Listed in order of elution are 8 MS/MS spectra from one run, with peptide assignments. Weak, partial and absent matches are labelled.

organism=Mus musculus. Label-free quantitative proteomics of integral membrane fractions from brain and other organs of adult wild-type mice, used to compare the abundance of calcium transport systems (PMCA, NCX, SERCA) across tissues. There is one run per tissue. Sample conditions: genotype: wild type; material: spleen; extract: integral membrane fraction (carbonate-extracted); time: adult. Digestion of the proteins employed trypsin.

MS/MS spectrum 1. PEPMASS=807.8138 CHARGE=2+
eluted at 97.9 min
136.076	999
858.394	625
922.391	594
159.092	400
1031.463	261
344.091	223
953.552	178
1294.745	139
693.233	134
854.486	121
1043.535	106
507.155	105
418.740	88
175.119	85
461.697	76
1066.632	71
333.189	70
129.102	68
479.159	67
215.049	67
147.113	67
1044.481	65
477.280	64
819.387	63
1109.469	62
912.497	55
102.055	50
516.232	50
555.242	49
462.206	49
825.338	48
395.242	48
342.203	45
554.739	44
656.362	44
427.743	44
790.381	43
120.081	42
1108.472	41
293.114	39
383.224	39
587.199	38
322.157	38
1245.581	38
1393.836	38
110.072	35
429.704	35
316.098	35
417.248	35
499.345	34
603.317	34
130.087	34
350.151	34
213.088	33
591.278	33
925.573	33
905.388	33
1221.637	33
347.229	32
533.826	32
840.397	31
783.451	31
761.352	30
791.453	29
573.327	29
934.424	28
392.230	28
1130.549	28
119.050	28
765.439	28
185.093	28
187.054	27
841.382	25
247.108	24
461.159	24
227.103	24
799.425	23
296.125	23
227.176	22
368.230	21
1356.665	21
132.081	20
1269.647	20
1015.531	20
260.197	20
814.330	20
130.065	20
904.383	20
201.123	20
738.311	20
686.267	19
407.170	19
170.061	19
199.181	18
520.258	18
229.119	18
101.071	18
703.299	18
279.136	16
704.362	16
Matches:
1) C(pyrocam)AEYWPSM(ox)EEGTR, 75%
2) something unlisted, 25%
Annotation: 175.119 = y1, 333.189 = y3, 591.278 = y5, 738.311 = y6, 825.338 = y7, 922.391 = y8, 461.697 = y8²⁺, 1108.472 = y9, 554.739 = y9²⁺, 215.049 = b2, 344.091 = b3, 507.155 = b4, 693.233 = b5, 858.394 = y8-CH4SO, 904.383 = y8-H2O, 429.704 = y8-CH4SO²⁺, 1044.481 = y9-CH4SO, 187.054 = a2, 316.098 = a3, 479.159 = a4, 185.093 = int(PS), 293.114 = int(EY), 322.157 = int(YW-CO), 350.151 = int(YW), 102.055 = immonium E, 136.076 = immonium Y, 159.092 = immonium W, 555.242 = y9²⁺+i

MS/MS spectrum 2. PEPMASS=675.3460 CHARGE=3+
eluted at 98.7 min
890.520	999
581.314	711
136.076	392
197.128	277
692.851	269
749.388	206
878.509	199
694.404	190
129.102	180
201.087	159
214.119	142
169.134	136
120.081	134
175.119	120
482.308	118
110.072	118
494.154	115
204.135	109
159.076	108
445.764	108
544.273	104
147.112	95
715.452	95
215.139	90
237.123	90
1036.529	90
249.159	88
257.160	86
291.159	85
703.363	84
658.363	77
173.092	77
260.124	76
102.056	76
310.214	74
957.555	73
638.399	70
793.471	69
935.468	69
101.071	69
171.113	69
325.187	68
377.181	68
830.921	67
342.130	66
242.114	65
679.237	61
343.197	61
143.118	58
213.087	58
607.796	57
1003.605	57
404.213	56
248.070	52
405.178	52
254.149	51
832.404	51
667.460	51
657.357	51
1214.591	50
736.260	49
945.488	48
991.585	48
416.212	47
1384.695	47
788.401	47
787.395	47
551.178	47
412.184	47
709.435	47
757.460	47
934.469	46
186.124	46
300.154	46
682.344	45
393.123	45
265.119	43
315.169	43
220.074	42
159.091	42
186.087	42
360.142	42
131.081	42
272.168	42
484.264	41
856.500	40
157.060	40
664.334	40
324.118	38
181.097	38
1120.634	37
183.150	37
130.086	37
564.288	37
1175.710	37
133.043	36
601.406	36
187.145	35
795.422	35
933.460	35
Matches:
1) VNC(triox)EGQGLTALPVIPAHTR, 85%
2) something unlisted, 15%
Share of listed intensity explained: 35%
Annotation: 175.119 = y1, 484.264 = y4, 581.314 = y5, 291.159 = y5²⁺, 694.404 = y6, 793.471 = y7, 890.520 = y8, 445.764 = y8²⁺, 1003.605 = y9, 214.119 = b2, 494.154 = b4, 551.178 = b5, 679.237 = b6, 736.260 = b7, 564.288 = y5-NH3, 186.124 = a2, 310.214 = int(LPV), 343.197 = int(GLTA), 101.071 = immonium Q, 102.056 = immonium E, 110.072 = immonium H

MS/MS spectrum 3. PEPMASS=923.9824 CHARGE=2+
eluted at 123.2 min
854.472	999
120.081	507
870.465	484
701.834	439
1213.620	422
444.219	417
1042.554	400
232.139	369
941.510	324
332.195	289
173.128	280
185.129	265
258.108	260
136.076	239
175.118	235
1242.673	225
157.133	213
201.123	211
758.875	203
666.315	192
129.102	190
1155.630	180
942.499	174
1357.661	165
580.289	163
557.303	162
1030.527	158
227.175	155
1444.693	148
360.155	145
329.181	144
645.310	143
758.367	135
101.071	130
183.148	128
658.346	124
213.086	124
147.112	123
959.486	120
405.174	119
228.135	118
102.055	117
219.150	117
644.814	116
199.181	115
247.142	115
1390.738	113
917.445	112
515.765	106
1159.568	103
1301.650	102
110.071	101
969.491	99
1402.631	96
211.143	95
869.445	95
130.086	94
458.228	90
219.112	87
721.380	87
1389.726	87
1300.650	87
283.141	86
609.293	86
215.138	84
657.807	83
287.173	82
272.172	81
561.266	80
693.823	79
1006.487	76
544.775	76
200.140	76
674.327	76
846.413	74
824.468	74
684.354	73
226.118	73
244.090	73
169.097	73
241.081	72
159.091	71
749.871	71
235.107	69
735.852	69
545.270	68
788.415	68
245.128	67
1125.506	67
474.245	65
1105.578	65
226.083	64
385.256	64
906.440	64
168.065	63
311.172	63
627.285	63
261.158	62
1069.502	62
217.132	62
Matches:
1) SIQEFSLTAPLVAES(fo)AR, 85%
2) something unlisted, 15%
Share of listed intensity explained: 27%
Annotation: 175.118 = y1, 561.266 = y5, 870.465 = y8, 941.510 = y9, 1042.554 = y10, 1155.630 = y11, 1242.673 = y12, 1389.726 = y13, 201.123 = b2, 329.181 = b3, 458.228 = b4, 906.440 = b8, 311.172 = b3-H2O, 674.327 = b6-H2O, 959.486 = b9-H2O, 173.128 = a2, 405.174 = int(QEF), 101.071 = immonium Q, 102.055 = immonium E, 120.081 = immonium F, 1390.738 = y13+i

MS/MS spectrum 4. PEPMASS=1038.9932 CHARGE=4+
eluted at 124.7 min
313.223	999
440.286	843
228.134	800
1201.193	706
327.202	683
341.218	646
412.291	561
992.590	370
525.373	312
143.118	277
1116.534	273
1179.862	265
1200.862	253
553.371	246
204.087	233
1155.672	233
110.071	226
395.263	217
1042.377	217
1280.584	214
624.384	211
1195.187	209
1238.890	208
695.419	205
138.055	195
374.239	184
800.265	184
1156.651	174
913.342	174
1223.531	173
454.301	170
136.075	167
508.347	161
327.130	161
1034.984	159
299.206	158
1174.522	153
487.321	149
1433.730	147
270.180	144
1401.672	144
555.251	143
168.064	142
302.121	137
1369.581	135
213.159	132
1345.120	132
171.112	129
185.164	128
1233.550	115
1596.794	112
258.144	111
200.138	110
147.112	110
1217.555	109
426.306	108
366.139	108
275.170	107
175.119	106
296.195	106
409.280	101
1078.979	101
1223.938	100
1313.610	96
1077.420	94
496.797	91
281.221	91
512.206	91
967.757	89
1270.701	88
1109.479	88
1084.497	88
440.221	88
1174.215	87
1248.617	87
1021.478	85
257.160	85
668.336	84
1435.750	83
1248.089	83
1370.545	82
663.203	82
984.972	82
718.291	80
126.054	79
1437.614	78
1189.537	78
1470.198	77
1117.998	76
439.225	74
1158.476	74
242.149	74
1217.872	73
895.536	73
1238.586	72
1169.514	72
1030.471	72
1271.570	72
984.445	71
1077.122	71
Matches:
1) LGGIVLPNDGQC(triox)HLENNVYTM(ox)SHYYDYPSIAHLVQK, 70%
2) something unlisted, 30%
Annotation: 147.112 = y1, 275.170 = y2, 374.239 = y3, 487.321 = y4, 624.384 = y5, 695.419 = y6, 895.536 = y8, 992.590 = y9, 496.797 = y9²⁺, 1433.730 = y12, 1596.794 = y13, 1034.984 = y17²⁺, 1116.534 = y18²⁺, 1030.471 = y25³⁺, 1200.862 = y30³⁺, 1271.570 = y32³⁺, 171.112 = b2, 228.134 = b3, 341.218 = b4, 440.286 = b5, 553.371 = b6, 257.160 = y2-H2O, 258.144 = y2-NH3, 1084.497 = b20-H2O²⁺, 143.118 = a2, 200.138 = a3, 313.223 = a4, 412.291 = a5, 525.373 = a6, 270.180 = int(GIV), 327.130 = int(PND), 327.202 = int(GGIV), 512.206 = int(PNDGQ), 663.203 = int(PNDGQC(triox)), 110.071 = immonium H, 136.075 = immonium Y, 1201.193 = y30³⁺+i

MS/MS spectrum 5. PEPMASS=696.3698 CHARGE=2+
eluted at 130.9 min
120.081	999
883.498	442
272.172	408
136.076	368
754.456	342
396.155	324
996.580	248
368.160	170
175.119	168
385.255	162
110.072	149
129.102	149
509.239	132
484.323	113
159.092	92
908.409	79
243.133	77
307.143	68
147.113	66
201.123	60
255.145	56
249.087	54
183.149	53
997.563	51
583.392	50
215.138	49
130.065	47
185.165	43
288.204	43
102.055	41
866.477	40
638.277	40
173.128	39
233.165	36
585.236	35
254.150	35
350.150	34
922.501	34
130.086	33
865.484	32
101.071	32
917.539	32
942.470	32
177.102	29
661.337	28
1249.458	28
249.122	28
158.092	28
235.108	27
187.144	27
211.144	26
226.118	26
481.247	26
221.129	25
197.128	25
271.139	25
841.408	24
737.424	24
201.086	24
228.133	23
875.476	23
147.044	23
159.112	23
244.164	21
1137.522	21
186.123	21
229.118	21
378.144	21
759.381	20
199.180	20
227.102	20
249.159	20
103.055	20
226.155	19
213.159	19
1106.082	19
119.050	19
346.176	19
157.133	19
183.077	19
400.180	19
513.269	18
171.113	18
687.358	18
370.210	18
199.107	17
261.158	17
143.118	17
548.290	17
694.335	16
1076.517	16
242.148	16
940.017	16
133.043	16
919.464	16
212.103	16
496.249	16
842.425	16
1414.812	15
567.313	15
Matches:
1) (fo)-YGFIEGNVVIPR, 85%
2) something unlisted, 15%
Share of listed intensity explained: 71%
Annotation: 175.119 = y1, 272.172 = y2, 385.255 = y3, 484.323 = y4, 583.392 = y5, 754.456 = y7, 883.498 = y8, 996.580 = y9, 249.087 = b2, 396.155 = b3, 509.239 = b4, 638.277 = b5, 908.409 = b8, 158.092 = y1-NH3, 255.145 = y2-NH3, 737.424 = y7-NH3, 865.484 = y8-H2O, 866.477 = y8-NH3, 378.144 = b3-H2O, 368.160 = a3, 481.247 = a4, 687.358 = p-H2O²⁺, 183.149 = int(IP-CO), 185.165 = int(VI-CO), 211.144 = int(IP), 213.159 = int(VI), 215.138 = int(IE-CO), 233.165 = int(FI-CO), 243.133 = int(IE), 261.158 = int(FI), 271.139 = int(GNV), 370.210 = int(GNVV), 400.180 = int(EGNV), 102.055 = immonium E, 120.081 = immonium F, 136.076 = immonium Y

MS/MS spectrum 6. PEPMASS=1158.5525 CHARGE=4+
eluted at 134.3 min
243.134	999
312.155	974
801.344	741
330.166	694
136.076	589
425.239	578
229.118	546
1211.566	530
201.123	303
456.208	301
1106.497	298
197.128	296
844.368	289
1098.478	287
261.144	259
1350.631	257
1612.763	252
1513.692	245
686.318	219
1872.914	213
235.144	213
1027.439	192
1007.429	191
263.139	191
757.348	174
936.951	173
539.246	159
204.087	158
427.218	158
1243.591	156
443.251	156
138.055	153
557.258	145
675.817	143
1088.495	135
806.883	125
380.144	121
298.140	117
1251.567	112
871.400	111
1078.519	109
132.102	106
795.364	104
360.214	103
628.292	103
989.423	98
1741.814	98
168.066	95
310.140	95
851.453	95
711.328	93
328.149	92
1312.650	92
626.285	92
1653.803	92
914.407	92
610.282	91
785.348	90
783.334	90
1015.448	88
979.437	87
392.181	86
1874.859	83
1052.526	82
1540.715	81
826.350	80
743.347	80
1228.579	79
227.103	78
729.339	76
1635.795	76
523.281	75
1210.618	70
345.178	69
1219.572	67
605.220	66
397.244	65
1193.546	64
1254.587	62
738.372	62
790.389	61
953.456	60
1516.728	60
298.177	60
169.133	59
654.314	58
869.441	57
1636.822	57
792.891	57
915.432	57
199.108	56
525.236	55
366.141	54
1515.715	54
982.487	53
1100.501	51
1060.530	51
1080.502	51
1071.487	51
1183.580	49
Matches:
1) IDPVLYM(ox)TEWFMC(cam)IFARTLPWASVLRVWDMFFC(cam)EGVK at M+1, 15%
2) IDPVLYMTEWFM(ox)C(cam)IFARTLPWASVLRVWDMFFC(cam)EGVK at M+1, 5%
3) IDPVLYMTEWFMC(cam)IFARTLPWASVLRVWDM(ox)FFC(cam)EGVK at M+1, 5%
4) MDWGTRLGGFGLQPGPPHLHLGESGLFFTC(cam)LGFRDPEGM(ox)DGR, 5%
5) something unlisted, 70%
Annotation (first sequence): 1872.914 = y15, 936.951 = y15²⁺, 229.118 = b2, 425.239 = b4, 1078.519 = b9, 201.123 = a2, 298.177 = a3, 397.244 = a4, 136.076 = immonium Y

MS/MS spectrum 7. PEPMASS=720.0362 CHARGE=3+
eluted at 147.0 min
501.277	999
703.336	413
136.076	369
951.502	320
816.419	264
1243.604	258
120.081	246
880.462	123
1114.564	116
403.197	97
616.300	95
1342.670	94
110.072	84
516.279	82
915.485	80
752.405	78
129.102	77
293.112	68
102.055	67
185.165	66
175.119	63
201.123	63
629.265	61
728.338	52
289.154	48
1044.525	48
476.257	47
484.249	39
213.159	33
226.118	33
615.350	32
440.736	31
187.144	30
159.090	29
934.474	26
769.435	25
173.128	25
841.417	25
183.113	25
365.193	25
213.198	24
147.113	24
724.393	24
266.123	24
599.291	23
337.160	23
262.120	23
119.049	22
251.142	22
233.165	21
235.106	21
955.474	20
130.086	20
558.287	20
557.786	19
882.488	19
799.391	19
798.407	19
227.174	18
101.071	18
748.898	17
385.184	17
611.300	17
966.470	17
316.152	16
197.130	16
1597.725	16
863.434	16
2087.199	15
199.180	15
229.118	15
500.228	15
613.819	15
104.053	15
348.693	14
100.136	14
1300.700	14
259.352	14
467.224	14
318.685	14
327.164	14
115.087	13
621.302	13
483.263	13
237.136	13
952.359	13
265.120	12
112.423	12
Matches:
1) (fo)-LFNLVHQAYEVLSDPQTR, 85%
2) something unlisted, 15%
Share of listed intensity explained: 85%
Annotation: 175.119 = y1, 501.277 = y4, 251.142 = y4²⁺, 616.300 = y5, 703.336 = y6, 816.419 = y7, 915.485 = y8, 1044.525 = y9, 289.154 = b2, 403.197 = b3, 516.279 = b4, 615.350 = b5, 752.405 = b6, 880.462 = b7, 440.736 = b7²⁺, 951.502 = b8, 476.257 = b8²⁺, 1114.564 = b9, 557.786 = b9²⁺, 1243.604 = b10, 1342.670 = b11, 483.263 = y4-H2O, 484.249 = y4-NH3, 798.407 = y7-H2O, 799.391 = y7-NH3, 385.184 = b3-H2O, 863.434 = b7-NH3, 934.474 = b8-NH3, 173.128 = int(LS-CO), 183.113 = int(LS-H2O), 185.165 = int(LV-CO), 201.123 = int(LS), 213.159 = int(LV), 226.118 = int(PQ), 229.118 = int(EV), 235.106 = int(AY), 237.136 = int(VH), 262.120 = int(FN), 266.123 = int(HQ), 293.112 = int(YE), 316.152 = int(LSD), 327.164 = int(PQT), 337.160 = int(HQA), 365.193 = int(VHQ), 101.071 = immonium Q, 102.055 = immonium E, 110.072 = immonium H, 120.081 = immonium F, 136.076 = immonium Y, 558.287 = b9²⁺+i

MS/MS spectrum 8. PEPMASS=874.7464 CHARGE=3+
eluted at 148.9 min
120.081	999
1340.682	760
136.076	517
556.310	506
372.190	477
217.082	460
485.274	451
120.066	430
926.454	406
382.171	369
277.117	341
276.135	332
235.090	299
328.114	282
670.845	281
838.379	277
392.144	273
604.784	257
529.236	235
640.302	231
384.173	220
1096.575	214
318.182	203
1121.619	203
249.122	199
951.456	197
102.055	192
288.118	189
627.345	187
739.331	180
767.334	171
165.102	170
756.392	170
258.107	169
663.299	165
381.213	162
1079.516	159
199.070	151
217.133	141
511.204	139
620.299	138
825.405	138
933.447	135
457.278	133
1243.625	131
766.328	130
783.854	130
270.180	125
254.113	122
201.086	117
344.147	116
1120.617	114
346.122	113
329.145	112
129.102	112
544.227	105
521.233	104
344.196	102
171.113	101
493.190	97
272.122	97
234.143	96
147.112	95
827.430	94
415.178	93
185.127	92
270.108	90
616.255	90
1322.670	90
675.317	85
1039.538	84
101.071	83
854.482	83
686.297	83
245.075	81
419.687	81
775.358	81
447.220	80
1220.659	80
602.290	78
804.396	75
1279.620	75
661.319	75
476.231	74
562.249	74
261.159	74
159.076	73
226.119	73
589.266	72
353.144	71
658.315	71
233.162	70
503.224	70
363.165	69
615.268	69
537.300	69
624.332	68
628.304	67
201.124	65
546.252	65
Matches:
1) FQSSAVM(ox)ALQEASEAYLVGLFEDT, 99%
Share of listed intensity explained: 37%
Annotation: 120.066 = y1, 235.090 = y2, 511.204 = y4, 276.135 = b2, 363.165 = b3, 521.233 = b5, 620.299 = b6, 767.334 = b7, 838.379 = b8, 951.456 = b9, 1079.516 = b10, 1279.620 = b12, 102.055 = y1-H2O, 217.082 = y2-H2O, 346.122 = y3-H2O, 493.190 = y4-H2O, 663.299 = y6-H2O, 503.224 = b5-H2O, 602.290 = b6-H2O, 933.447 = b9-H2O, 270.108 = int(EAS-H2O), 270.180 = int(LVG), 288.118 = int(EAS), 318.182 = int(GLF), 329.145 = int(QEA), 392.144 = int(FED), 447.220 = int(GLFE), 101.071 = immonium Q, 120.081 = immonium F, 136.076 = immonium Y